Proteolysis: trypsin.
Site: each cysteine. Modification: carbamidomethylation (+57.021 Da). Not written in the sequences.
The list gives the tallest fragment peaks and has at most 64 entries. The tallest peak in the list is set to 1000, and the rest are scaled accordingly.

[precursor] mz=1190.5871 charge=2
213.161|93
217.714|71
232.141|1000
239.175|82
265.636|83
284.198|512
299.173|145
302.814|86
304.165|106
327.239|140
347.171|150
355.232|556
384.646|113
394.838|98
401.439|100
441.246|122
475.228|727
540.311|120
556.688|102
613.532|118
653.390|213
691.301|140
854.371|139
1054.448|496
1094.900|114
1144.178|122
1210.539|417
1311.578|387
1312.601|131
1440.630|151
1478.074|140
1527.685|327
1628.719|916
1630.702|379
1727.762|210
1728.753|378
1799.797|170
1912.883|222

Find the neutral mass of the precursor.
The calculation (m/z − 1.00728) × 2 returns 2379.160 Da.

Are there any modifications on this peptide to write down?
Yes. On the peptide: deamidation on N21.

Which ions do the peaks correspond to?
m/z 232.141: y2 +GR
m/z 347.171: y3 +N[Deamidated]
m/z 475.228: y4 +Q
m/z 691.301: y6 +TD
m/z 854.371: y7 +Y
m/z 1054.448: y9 +EA
m/z 1210.539: y11 +GV
m/z 1311.578: y12 +T
m/z 1440.630: y13 +E
m/z 1527.685: y14 +S
m/z 1628.719: y15 +T
m/z 1727.762: y16 +V
m/z 1912.883: y18 +NA
m/z 213.161: b2 +LV
m/z 284.198: b3 +A
m/z 355.232: b4 +A
m/z 653.390: b7 +INA
m/z 327.239: a4
m/z 299.173: internal AIN
m/z 1728.753: y16 M+1

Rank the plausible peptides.
LVAAINAVTSETGVEAYTDQN[Deamidated]GR [very high, 99%]

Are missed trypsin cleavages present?
The peptide contains none.